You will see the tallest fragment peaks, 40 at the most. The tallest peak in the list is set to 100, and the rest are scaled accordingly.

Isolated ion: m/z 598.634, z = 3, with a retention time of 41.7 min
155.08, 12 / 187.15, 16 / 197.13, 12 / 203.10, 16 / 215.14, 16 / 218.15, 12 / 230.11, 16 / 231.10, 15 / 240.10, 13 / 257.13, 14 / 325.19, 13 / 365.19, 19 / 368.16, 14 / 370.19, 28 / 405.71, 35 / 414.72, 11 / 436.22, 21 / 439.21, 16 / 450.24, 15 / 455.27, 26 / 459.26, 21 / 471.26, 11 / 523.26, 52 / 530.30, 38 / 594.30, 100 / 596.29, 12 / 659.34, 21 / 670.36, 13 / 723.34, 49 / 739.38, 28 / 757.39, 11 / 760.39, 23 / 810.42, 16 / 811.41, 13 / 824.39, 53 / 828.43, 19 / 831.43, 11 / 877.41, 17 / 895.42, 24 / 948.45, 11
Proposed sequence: LTQQQASAAATEASAM(ox)AK (confidence 99%)
PTMs: oxidation on M16
Chemical formula: C72H124N22O29S
Calculated monoisotopic mass: 1792.8625 Da
Backbone bonds with an ion: 13 of 17
Measured neutral mass: 1792.880 Da
Order not shown by the fragments: L1-T2, Q5-A6, A17-K18
Peak annotations:
- a2, 187.15
- b2-H2O, 197.13
- int TE-CO, 203.10
- b2, 215.14
- y2, 218.15
- int TQ, 230.11
- int TE, 231.10
- int QQ, 257.13
- b3-H2O, 325.19
- y3, 365.19
- y4, 436.22
- y9-H2O^2+, 439.21
- y5-CH4SO, 459.26
- b4, 471.26
- y5, 523.26
- y6-CH4SO, 530.30
- y6, 594.30
- y7-CH4SO, 659.34
- b6, 670.36
- y7, 723.34
- b7-H2O, 739.38
- b7, 757.39
- y8-CH4SO, 760.39
- b8-H2O, 810.42
- y8, 824.39
- b8, 828.43
- y9-H2O, 877.41
- y9, 895.42
- y10-H2O, 948.45

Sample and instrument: The analysed material came from Homo sapiens. Cleaved with trypsin. Fragmentation type: HCD.